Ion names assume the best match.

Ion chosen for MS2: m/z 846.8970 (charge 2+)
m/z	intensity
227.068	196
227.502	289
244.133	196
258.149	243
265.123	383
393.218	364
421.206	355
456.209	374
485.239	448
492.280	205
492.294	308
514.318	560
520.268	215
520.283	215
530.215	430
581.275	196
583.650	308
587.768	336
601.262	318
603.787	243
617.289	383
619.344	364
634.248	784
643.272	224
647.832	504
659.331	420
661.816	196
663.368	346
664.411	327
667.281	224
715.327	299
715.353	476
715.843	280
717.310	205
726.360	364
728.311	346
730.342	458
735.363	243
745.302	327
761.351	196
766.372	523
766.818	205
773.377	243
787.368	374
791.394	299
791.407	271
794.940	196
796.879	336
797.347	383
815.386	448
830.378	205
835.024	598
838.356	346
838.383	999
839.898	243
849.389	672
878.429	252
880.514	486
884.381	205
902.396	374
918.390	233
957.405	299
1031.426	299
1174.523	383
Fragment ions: nothing assigned
Best hit: none found
Observed mass: 1691.779 Da

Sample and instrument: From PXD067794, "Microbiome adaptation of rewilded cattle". The sample was taken from Bos taurus. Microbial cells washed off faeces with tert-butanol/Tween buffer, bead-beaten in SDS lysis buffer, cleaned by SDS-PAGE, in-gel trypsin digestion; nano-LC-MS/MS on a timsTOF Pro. Sample conditions: material: feces; setting: rewilded free-ranging herd, forest and coastal foraging; extract: microbial cell protein, in-gel tryptic digest. Digestion was done with trypsin. For these measurements the instrument was timsTOF Pro.